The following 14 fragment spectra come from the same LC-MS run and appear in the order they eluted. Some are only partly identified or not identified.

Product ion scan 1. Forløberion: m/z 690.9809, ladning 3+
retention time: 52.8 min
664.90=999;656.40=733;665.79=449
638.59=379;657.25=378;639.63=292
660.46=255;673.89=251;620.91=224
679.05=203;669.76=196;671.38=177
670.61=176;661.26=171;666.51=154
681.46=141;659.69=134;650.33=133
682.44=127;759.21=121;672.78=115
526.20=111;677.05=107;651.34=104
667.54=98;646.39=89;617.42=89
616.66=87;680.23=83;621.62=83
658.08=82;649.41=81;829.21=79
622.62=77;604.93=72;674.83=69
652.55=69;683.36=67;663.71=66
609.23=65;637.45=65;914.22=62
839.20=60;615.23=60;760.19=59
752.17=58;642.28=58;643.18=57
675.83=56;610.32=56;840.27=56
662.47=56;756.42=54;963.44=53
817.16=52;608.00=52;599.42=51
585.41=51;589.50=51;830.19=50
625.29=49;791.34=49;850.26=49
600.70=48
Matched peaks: {"681.46": "y6", "646.39": "b5", "759.21": "b6", "616.66": "b10++", "660.46": "b11++", "760.19": "b6 isotope"}
Leading candidate: [Carbamidomethyl]-DKDDDLPQFTSAGESFNK
Probability correct: 25%

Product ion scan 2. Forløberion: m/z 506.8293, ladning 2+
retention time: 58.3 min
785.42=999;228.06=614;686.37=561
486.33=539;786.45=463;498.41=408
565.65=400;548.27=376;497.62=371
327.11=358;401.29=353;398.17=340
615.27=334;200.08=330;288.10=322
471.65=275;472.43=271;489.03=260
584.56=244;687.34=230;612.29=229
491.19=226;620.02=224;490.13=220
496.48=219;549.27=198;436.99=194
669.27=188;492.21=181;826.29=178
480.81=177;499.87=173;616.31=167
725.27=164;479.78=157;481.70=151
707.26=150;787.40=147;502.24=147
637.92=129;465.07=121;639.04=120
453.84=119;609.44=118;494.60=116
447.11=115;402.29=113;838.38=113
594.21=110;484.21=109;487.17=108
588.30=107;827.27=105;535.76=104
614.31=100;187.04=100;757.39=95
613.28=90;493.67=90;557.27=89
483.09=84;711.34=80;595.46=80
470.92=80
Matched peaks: {"288.10": "y2", "401.29": "y3", "502.24": "y4", "615.27": "y5", "686.37": "y6", "785.42": "y7", "228.06": "b2", "327.11": "b3", "398.17": "b4", "612.29": "b6", "838.38": "b8", "484.21": "y4-H2O", "200.08": "a2", "497.62": "precursor-H2O++", "402.29": "y3 isotope", "613.28": "b6 isotope", "616.31": "y5 isotope", "687.34": "y6 isotope", "786.45": "y7 isotope"}
Leading candidate: [Carbamidomethyl]-VAVALTLLR
Probability correct: 65%

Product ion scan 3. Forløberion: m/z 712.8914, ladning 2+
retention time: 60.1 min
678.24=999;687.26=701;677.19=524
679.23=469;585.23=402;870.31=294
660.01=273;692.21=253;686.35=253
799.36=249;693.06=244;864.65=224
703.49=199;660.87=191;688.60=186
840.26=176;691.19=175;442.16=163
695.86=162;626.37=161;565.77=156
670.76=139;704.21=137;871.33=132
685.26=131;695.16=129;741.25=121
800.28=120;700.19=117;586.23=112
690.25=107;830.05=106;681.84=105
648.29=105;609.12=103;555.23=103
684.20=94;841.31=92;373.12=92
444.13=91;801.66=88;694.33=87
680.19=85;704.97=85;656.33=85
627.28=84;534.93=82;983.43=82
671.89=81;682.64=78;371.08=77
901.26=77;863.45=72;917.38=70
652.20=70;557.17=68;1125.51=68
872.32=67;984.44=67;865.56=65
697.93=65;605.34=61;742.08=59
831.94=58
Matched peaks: {"585.23": "y5", "684.20": "y6", "799.36": "y7", "870.31": "y8", "983.43": "y9", "1125.51": "y11", "371.08": "b3", "442.16": "b4", "555.23": "b5", "626.37": "b6", "741.25": "b7", "840.26": "b8", "586.23": "y5 isotope", "627.28": "b6 isotope", "742.08": "b7 isotope", "800.28": "y7 isotope", "841.31": "b8 isotope", "871.33": "y8 isotope"}
Leading candidate: [Carbamidomethyl]-LEAALADVPELAR
Probability correct: 70%

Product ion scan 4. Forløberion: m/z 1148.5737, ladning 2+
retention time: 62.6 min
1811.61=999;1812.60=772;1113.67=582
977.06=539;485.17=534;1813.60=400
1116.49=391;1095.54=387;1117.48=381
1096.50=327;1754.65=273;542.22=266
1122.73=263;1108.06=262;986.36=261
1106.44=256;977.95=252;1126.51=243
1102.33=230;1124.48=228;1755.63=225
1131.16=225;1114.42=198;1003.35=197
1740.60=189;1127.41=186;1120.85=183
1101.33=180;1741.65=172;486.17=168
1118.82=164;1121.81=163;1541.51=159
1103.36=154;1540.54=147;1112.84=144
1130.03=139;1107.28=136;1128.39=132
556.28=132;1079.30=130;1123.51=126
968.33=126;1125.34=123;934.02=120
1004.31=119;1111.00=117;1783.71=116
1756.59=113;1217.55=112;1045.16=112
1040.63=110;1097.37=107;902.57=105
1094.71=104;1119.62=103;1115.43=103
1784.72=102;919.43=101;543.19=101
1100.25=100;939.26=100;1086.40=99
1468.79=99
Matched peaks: {"485.17": "y4", "556.28": "y5", "919.43": "y8", "1079.30": "y9", "977.06": "y16++", "1003.35": "b8", "1116.49": "b9", "1217.55": "b10", "1540.54": "b12", "1740.60": "b14", "1811.61": "b15", "986.36": "b8-NH3", "486.17": "y4 isotope", "1004.31": "b8 isotope", "1541.51": "b12 isotope", "1741.65": "b14 isotope", "1812.60": "b15 isotope"}
Leading candidate: [Carbamidomethyl]-GNDQVRFELTC[Carbamidomethyl]YSLAPQIK
Probability correct: 20%
Competing matches: GND[Carbamidomethyl]QVRFELTC[Carbamidomethyl]YSLAPQIK (prob. 10%)
The peaks do not settle the modification site.

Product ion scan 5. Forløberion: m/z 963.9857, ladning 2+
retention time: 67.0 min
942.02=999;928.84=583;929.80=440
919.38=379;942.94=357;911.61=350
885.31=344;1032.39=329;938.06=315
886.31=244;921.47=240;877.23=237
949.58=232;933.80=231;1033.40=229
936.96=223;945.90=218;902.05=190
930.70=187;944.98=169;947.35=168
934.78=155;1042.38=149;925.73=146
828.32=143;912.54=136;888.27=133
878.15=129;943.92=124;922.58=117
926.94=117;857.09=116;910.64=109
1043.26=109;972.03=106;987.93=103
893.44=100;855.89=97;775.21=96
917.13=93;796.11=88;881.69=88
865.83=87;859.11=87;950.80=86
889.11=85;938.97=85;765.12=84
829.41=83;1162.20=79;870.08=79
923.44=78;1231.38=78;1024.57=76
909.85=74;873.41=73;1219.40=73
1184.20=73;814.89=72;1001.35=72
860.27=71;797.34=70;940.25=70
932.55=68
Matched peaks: {"828.32": "y8", "885.31": "y9", "1032.39": "y10", "796.11": "b6", "1042.38": "b8", "877.23": "b7-H2O", "829.41": "y8 isotope", "886.31": "y9 isotope", "1033.40": "y10 isotope", "1043.26": "b8 isotope"}
Leading candidate: [Carbamidomethyl]-LYNTC[Carbamidomethyl]SVFGPDGSLLVK
Probability correct: 40%

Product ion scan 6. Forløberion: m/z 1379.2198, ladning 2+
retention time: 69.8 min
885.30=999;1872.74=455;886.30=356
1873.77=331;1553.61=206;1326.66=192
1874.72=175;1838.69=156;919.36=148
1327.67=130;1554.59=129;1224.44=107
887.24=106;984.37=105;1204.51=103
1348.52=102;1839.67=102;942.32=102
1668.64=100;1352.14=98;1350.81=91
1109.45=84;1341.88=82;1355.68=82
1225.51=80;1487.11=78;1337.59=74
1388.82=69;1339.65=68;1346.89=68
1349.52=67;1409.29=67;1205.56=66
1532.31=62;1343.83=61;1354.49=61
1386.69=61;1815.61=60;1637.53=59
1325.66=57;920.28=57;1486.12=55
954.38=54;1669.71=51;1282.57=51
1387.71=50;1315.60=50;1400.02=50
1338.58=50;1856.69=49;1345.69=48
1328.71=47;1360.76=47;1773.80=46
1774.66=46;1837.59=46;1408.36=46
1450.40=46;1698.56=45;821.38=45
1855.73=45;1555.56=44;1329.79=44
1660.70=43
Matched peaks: no assignments
Leading candidate: unidentified

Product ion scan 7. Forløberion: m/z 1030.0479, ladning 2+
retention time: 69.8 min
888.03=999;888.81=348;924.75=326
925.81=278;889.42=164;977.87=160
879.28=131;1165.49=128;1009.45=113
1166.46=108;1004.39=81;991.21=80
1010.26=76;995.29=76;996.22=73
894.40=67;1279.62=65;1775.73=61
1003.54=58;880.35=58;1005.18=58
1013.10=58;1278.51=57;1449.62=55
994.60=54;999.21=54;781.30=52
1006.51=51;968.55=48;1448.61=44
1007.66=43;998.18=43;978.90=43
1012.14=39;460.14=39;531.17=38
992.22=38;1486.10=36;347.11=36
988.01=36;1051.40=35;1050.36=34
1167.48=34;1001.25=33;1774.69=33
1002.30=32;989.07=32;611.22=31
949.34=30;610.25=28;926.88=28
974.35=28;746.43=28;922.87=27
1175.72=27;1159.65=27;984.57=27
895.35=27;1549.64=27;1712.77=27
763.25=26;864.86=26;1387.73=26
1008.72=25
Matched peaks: {"347.11": "y3", "460.14": "y4", "531.17": "y5", "1050.36": "y9", "1165.49": "y10", "1278.51": "y11", "1448.61": "y13", "1549.64": "y14", "888.03": "y16++", "611.22": "b5", "781.30": "b7", "894.40": "b8", "1009.45": "b9", "1712.77": "b15", "763.25": "b7-H2O", "991.21": "b9-H2O", "879.28": "y16-H2O++ or y16-NH3++", "895.35": "b8 isotope", "992.22": "b9-H2O isotope", "1010.26": "b9 isotope", "1166.46": "y10 isotope"}
Leading candidate: [Carbamidomethyl]-LNPQTGLIDYDQLALTAR
Probability correct: 70%

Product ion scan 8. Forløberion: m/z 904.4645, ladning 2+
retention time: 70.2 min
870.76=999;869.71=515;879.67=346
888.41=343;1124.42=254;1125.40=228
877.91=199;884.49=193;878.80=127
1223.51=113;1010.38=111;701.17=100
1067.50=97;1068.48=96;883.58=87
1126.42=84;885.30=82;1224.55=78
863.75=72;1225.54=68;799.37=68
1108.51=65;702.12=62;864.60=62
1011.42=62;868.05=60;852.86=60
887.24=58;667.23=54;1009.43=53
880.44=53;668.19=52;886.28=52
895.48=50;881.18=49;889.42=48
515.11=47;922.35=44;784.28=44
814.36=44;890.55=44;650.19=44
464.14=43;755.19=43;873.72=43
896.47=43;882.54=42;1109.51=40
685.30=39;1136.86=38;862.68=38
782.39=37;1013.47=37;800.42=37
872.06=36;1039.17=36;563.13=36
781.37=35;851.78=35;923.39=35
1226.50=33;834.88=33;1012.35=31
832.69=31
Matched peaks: {"464.14": "y4", "922.35": "y8", "1009.43": "y9", "1124.42": "y10", "799.37": "b7", "781.37": "b7-H2O", "800.42": "b7 isotope", "1125.40": "y10 isotope"}
Leading candidate: [Carbamidomethyl]-IGIELTDSPYVVASMR
Probability correct: 35%

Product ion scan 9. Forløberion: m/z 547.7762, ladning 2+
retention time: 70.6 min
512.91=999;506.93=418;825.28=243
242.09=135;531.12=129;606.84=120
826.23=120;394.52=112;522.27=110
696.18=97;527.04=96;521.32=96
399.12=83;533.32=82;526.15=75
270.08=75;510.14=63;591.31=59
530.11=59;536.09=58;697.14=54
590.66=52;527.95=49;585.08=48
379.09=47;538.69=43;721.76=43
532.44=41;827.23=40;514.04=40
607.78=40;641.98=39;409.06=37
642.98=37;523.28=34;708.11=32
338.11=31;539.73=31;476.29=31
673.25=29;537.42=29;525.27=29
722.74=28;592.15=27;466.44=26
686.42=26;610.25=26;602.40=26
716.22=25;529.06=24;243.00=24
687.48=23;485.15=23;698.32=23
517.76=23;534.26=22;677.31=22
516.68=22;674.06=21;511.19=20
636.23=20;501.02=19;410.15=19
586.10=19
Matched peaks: {"379.09": "y3", "510.14": "y4", "696.18": "y5", "825.28": "y6", "270.08": "b2", "399.12": "b3", "716.22": "b5", "242.09": "a2", "511.19": "y4 isotope", "697.14": "y5 isotope", "826.23": "y6 isotope"}
Leading candidate: [Carbamidomethyl]-VLEWMFGR
Probability correct: 40%

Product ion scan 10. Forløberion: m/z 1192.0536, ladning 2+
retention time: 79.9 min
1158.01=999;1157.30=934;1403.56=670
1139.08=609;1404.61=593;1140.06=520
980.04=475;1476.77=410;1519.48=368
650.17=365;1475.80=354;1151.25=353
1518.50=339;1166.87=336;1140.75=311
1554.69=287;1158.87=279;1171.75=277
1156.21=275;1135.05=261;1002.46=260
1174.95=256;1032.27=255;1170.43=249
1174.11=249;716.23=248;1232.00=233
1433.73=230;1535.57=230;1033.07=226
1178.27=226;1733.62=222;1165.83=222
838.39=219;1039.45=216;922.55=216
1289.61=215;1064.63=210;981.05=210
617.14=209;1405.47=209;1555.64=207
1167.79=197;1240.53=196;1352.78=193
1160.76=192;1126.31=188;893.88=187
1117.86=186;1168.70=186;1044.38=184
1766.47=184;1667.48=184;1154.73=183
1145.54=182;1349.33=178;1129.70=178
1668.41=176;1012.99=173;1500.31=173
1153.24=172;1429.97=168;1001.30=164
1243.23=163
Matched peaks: {"617.14": "y5", "716.23": "y6", "1044.38": "y9", "1403.56": "y12", "1518.50": "y13", "1733.62": "y15", "1032.27": "y18++", "650.17": "b5", "980.04": "b8", "1667.48": "b14", "1766.47": "b15", "1174.11": "b10-H2O", "981.05": "b8 isotope", "1404.61": "y12 isotope", "1519.48": "y13 isotope", "1668.41": "b14 isotope"}
Leading candidate: [Carbamidomethyl]-DFNDTSQDPDFTQVVELDLK
Probability correct: 35%

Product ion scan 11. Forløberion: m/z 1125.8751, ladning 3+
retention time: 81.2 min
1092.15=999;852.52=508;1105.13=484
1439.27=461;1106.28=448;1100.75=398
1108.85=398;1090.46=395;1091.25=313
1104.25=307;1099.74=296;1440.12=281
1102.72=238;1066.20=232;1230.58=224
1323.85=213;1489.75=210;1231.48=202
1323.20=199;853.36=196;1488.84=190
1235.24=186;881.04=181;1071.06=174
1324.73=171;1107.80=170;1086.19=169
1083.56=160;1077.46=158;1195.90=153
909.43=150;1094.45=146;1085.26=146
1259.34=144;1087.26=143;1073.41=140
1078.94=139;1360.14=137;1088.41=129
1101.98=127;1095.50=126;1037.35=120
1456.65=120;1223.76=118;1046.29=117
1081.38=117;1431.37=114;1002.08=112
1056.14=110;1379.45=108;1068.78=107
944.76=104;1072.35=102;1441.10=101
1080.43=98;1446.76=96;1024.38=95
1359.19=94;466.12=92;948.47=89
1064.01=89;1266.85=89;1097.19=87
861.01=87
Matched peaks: no assignments
Leading candidate: none found

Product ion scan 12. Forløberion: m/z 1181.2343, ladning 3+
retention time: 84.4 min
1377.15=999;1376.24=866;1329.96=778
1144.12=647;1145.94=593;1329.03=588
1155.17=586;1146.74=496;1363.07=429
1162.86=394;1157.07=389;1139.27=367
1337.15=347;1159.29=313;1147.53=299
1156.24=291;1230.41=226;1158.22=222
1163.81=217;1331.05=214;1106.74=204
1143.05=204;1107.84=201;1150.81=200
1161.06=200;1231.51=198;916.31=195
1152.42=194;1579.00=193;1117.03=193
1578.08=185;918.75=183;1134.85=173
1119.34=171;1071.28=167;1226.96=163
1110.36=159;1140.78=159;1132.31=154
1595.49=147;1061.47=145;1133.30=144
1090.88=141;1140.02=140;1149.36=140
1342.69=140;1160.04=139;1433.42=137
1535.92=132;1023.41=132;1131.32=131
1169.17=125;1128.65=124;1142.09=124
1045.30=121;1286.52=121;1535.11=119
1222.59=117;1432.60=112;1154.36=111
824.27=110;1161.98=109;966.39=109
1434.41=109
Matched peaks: {"916.31": "y7", "1045.30": "y8", "1230.41": "y10", "1376.24": "y23++", "1432.60": "y24++", "1535.11": "y26++", "1157.07": "b21++", "1231.51": "y10 isotope"}
Leading candidate: DASLSGFLPSFQH[Carbamidomethyl]FATQAIHVGQEPEQWNSR
Probability correct: 20%
Competing matches: DASLSGFLPSFQHFATQAIH[Carbamidomethyl]VGQEPEQWNSR (prob. 15%)
The peaks do not settle the modification site.

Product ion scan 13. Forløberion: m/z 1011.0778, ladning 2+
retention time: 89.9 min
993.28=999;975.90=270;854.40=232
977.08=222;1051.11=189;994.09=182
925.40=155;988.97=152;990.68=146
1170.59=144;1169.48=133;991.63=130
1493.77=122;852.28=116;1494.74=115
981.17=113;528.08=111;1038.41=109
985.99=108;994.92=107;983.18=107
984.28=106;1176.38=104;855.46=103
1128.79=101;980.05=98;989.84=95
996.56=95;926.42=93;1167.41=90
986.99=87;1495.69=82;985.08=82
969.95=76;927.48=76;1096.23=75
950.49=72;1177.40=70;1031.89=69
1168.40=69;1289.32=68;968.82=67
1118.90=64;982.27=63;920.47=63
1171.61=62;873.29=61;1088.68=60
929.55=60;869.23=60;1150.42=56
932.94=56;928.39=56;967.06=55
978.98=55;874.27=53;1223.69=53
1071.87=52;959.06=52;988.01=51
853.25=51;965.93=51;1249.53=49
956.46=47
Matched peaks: {"854.40": "y8", "925.40": "y9", "1038.41": "y10", "1169.48": "y11", "1493.77": "y14", "528.08": "b4", "852.28": "b7", "983.18": "b8", "1096.23": "b9", "1167.41": "b10", "1150.42": "b10-NH3", "853.25": "b7 isotope", "855.46": "y8 isotope", "926.42": "y9 isotope", "1168.40": "b10 isotope", "1494.74": "y14 isotope"}
Leading candidate: [Carbamidomethyl]-INQDPQVMLAPLISIALK
Probability correct: 40%

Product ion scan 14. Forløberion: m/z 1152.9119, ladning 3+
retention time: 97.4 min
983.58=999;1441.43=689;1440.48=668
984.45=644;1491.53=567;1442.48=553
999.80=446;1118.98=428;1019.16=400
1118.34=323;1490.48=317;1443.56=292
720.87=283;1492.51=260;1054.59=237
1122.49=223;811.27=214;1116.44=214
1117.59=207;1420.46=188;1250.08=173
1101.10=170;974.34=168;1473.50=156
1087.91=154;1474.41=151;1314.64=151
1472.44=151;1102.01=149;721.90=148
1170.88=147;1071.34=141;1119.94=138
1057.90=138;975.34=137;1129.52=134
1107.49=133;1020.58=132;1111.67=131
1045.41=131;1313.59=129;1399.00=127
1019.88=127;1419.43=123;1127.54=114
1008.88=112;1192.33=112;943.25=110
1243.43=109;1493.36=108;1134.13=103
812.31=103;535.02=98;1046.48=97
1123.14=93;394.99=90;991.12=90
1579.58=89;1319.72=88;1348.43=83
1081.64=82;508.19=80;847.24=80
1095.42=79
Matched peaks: {"535.02": "y4", "811.27": "y6", "974.34": "y7", "1045.41": "y8", "1116.44": "y9", "1440.48": "y12", "720.87": "y12++", "983.58": "y17++", "1019.16": "y18++", "1054.59": "y19++", "1118.98": "y20++", "1348.43": "b12", "1490.48": "b14", "1008.88": "b19++", "812.31": "y6 isotope", "1046.48": "y8 isotope", "1441.43": "y12 isotope"}
Leading candidate: LSVPTYGLQC[Carbamidomethyl]TQAAPLDSIPNLAAYYIDC[Carbamidomethyl]IK picked at isotope +1
Probability correct: 45%
Competing matches: LSVPTYGLQC[Carbamidomethyl]TQ[Deamidated]AAPLDSIPNLAAYYIDC[Carbamidomethyl]IK (prob. 35%); LSVPTYGLQ[Deamidated]C[Carbamidomethyl]TQAAPLDSIPNLAAYYIDC[Carbamidomethyl]IK (prob. 10%)

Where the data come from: Recorded for this sample: material: liver. The digesting enzyme was trypsin. Dissociation method: CID. Fragment tolerance: 0.5 m/z.